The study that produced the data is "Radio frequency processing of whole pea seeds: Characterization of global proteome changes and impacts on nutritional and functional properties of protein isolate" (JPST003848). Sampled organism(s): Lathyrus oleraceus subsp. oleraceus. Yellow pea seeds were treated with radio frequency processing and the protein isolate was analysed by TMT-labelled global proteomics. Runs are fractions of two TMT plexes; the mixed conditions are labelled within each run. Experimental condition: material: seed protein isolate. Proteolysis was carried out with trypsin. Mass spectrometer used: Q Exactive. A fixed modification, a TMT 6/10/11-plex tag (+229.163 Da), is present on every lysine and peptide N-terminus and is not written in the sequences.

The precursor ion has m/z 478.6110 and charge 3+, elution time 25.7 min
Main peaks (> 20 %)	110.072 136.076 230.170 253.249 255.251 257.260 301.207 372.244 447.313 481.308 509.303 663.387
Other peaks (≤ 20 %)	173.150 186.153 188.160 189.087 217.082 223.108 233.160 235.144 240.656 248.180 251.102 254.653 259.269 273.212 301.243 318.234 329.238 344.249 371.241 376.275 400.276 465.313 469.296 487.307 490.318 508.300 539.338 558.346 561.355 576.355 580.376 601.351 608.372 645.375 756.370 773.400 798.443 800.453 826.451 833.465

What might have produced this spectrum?
* AAHVYSEAK [near certain]

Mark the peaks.
imm. H (110.072), imm. Y (136.076), int SE-CO (189.087), int SE (217.082), int YS-CO (223.108), intact tag (230.170), int YS (251.102), a1 (273.212), b1 (301.207), a2 (344.249), b2 (372.244), y1 (376.275), y2 (447.313), a3 (481.308), b3 (509.303), y3-H2O (558.346), y3 (576.355), a4 (580.376), b4 (608.372), y4-H2O (645.375), y4 (663.387), y5 (826.451)

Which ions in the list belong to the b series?
b1, b2, b3 and b4.

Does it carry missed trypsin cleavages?
None were missed.